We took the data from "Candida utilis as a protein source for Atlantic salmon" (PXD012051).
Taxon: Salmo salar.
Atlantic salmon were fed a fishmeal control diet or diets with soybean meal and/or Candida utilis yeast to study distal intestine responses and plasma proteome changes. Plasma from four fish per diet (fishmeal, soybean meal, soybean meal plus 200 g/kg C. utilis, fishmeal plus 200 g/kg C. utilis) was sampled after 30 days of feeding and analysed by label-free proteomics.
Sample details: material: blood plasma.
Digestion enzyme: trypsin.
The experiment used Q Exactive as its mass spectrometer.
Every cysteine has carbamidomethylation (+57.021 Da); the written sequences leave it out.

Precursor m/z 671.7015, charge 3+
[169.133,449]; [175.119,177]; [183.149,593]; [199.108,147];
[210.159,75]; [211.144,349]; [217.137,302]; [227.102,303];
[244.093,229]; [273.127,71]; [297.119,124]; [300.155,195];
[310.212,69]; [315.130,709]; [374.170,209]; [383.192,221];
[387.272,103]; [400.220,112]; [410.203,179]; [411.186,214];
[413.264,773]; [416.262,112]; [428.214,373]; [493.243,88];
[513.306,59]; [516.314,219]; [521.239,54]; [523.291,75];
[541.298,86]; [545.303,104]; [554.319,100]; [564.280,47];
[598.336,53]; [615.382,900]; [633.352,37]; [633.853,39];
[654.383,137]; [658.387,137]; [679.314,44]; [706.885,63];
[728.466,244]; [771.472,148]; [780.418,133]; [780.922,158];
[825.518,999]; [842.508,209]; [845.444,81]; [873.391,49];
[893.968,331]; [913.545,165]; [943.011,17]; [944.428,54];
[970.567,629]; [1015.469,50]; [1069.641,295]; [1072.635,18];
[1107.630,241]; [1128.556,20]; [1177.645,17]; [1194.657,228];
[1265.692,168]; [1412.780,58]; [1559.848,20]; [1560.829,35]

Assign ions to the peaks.
970.567 y9, 211.144 b2-NH3, 1107.630 y10, 1194.657 y11, 842.508 y7, 374.170 int PEF, 175.119 y1, 1265.692 y12, 913.545 y8, 780.922 y14++ M+1, 771.472 y6, 658.387 y5, 780.418 y14++, 416.262 y3, 545.303 y4, 554.319 y10++, 210.159 b2-H2O, 706.885 y13++, 521.239 int PEFF, 633.853 y12++ M+1, 633.352 y12++, 1559.848 y14, 943.011 y17++, 1177.645 y11-NH3

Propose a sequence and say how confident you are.
KVPEFFASHGAALLEQIR, probability 0.99

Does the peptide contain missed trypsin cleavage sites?
Yes: after K1 (1 in all).

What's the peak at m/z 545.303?
The peak at m/z 545.303 is assigned to y4, which represents the last 4 residues (EQIR), charge 1+.